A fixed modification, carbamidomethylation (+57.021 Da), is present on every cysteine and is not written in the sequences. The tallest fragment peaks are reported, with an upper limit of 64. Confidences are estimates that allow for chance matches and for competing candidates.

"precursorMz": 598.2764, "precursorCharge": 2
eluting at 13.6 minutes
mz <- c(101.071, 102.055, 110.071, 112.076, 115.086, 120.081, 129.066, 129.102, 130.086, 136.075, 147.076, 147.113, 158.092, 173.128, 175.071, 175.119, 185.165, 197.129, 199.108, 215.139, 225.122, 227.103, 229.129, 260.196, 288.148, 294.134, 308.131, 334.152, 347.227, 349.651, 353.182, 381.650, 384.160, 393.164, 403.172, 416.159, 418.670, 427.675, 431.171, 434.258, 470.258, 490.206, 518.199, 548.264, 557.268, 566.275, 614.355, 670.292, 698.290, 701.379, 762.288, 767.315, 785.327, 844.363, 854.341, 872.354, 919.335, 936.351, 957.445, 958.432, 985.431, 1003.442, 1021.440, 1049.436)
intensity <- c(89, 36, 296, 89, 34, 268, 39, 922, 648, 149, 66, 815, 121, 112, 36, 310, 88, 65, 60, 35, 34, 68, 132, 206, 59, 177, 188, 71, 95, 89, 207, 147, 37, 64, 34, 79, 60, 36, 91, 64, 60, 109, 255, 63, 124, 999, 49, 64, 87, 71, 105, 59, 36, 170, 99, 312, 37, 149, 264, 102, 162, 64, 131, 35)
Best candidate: MRDS[+27.9949]PM[+15.9949]SSLK (confidence 45%); alternatively [+27.9949]-MRDSPM[+15.9949]SSLK (confidence 25%)
The peaks do not settle the modification site.
Precursor neutral mass: 1194.538 Da
Annotated peaks under the best match: 129.10 y1-H2O, 130.09 y1-NH3, 147.11 y1, 260.20 y2, 288.15 b2, 308.13 b5 2+, 347.23 y3, 381.65 b6 2+, 403.17 b3, 416.16 b7-H2O 2+, 434.26 y4, 490.21 a4, 518.20 b4, 566.28 precursor-CH4SO 2+, 698.29 b6-CH4SO, 762.29 b6, 785.33 b7-CH4SO, 872.35 b8-CH4SO, 919.34 b8-NH3, 936.35 b8, 985.43 b9-CH4SO, 1021.44 a9, 1049.44 b9

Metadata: Biological source: Mus musculus. Protein cleavage by trypsin. The measurements used Q Exactive HF as the mass spectrometer and HCD for fragmentation.